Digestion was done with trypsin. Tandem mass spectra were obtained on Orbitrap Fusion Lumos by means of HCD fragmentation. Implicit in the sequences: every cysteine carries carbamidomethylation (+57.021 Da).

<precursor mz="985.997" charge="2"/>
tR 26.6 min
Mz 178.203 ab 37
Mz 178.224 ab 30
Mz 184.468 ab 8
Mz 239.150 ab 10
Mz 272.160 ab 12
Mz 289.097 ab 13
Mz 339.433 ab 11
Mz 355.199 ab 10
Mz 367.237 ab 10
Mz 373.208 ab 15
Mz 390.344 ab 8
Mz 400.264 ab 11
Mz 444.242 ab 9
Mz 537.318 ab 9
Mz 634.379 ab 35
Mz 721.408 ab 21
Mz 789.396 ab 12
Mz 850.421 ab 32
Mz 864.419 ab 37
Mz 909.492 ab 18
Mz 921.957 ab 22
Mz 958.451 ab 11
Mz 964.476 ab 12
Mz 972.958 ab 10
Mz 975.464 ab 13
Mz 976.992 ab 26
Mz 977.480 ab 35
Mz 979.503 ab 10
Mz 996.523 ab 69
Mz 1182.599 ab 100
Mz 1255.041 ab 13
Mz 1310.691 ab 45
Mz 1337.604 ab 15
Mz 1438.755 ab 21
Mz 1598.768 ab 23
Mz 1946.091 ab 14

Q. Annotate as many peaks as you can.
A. y3 400.264; y4 537.318; y5 634.379; y6 721.408; y8 909.492; y9 996.523; y10 1182.599; y11 1310.691; y12 1438.755; y13 1598.768; y14++ 850.421; b3 272.160; b4 373.208; b7 789.396; b8 975.464; b12 1337.604; b15++ 864.419; y9-NH3 979.503; b4-H2O 355.199; b8-NH3 958.451; prec-H2O++ 976.992; prec-NH3++ 977.480; CQ internal 289.097

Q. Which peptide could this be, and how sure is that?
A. TGITCQKWSSTSPHRPK (99%)

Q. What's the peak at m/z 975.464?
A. m/z 975.464 is due to b8, that is, the first 8 residues (TGITCQKW), charge 1+.

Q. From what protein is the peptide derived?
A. Plasminogen (PLG, A0A5F7ZJ53), residues 120 to 136.

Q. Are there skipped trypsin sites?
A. 1; cleavage was missed after K7.